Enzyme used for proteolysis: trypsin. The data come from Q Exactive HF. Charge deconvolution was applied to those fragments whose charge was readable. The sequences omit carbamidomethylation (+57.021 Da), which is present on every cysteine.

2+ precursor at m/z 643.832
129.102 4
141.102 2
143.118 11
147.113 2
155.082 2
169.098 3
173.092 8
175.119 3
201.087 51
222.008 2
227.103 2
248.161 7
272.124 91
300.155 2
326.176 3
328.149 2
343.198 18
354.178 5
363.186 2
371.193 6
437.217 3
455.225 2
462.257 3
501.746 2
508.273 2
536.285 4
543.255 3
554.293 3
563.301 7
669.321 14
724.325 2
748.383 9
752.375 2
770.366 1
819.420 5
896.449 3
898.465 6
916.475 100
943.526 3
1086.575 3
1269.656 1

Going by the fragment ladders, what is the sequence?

Charge 2+ and m/z 643.832 put the neutral mass of the precursor at 1285.649 Da.

We read the y series from the C-terminus, starting from water plus a proton (19.018):
y1 147.113: +128.095 = K
y2 248.161: +101.048 = T
y3 363.186: +115.025 = D
y4 462.257: +99.071 = V
y5 563.301: +101.044 = T
y7 748.383: +185.082 = possibly A + N, or G + Q
y8 819.420: +71.037 = A
y9 916.475: +97.055 = P
y11 1086.575: +170.100 = possibly A + V, or G + L/I
Remaining mass between the last y ion and MH+: 200.08 = possibly A + E

From the N-terminus, the b series, with one proton (1.007) as its origin:
b2 201.087: +200.080 = possibly A + E
b3 272.124: +71.037 = A
b4 371.193: +99.069 = V

Reading, N- to C-terminus: [200.080]AVPA[185.082]TVDTK (unresolved stretches are given as masses).

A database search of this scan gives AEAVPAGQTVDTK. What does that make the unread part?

200.080: AE, 200.080 by calculation
185.082: GQ, 185.080 by calculation
The peptide's calculated mass is 1285.651 Da.

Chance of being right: 99%
Peaks accounted for:
m/z 916.475: y9
m/z 272.124: b3
m/z 201.087: b2
m/z 343.198: a4
m/z 748.383: y7
m/z 173.092: a2
m/z 248.161: y2
m/z 563.301: y5
m/z 898.465: y9-H2O
m/z 371.193: b4
m/z 354.178: internal-PAGQ
m/z 819.420: y8
m/z 129.102: y1-H2O
m/z 169.098: internal-PA
m/z 554.293: internal-PAGQTV
m/z 462.257: y4
m/z 1086.575: y11
m/z 363.186: y3
m/z 455.225: internal-PAGQT
m/z 508.273: y10^2
m/z 141.102: internal-PA-CO
m/z 300.155: internal-EAV
m/z 147.113: y1